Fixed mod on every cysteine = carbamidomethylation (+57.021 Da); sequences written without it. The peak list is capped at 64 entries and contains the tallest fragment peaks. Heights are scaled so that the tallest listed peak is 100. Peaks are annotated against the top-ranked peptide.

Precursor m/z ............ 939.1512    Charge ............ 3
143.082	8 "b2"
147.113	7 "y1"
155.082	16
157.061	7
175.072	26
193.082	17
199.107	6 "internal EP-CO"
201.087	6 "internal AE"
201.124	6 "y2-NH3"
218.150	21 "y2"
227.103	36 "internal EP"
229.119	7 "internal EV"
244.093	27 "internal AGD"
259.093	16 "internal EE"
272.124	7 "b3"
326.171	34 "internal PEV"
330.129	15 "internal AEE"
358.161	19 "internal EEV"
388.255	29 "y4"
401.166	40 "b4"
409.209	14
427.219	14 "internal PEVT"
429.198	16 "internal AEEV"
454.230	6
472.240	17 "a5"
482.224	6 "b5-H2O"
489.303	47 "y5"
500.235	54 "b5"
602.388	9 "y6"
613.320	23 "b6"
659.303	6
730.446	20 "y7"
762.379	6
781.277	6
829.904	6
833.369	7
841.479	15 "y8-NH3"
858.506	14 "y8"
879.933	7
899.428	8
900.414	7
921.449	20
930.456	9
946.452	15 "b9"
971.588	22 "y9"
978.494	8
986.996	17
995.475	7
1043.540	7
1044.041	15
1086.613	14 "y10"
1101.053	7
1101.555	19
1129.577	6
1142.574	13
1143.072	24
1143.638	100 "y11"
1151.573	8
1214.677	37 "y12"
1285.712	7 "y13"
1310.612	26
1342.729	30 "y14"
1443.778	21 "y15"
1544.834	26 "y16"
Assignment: AAEEVIFGEPEVTTGAAGDLQQITGLAK
Confidence in the match: high, 99%
Molecular formula: C123H199N31O44; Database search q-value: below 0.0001; Neutral mass: 2814.432 Da

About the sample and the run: Derived from Cajanus cajan. Sample details: material: leaf. The digesting enzyme was trypsin. The instrument was Q Exactive HF.